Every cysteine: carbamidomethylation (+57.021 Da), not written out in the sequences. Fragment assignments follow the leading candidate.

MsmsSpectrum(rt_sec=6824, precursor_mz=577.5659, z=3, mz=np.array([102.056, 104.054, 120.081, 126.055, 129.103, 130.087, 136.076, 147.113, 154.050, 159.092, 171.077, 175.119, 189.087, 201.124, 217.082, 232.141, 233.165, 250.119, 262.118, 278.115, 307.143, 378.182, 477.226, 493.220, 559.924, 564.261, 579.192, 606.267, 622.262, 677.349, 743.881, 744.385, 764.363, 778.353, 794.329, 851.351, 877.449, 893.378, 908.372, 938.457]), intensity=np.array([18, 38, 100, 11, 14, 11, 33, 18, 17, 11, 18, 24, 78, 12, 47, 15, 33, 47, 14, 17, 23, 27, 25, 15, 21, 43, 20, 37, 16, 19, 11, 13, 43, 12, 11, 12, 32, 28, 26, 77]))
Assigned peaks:
175.119 → y1
232.141 → y2
477.226 → y4
606.267 → y5
794.329 → y7
851.351 → y8
908.372 → y9
579.192 → b6
262.118 → internal FGG
102.056 → imm E
104.054 → imm M
120.081 → imm F
Sequence: MGGM[Oxidation]EGPFGGGMENMGR (prob. 60%); else M[Oxidation]GGMEGPFGGGMENMGR (prob. 40%)
Protein: Heterogeneous nuclear ribonucleoprotein M (HNRNPM, P52272)
Neutral mass: 1729.676 Da

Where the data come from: Sample origin: Homo sapiens. Sample details: material: colorectal tissue, microdissected cells (FFPE); clinical group: adenoma. The protease used was trypsin. Fragmentation type: HCD.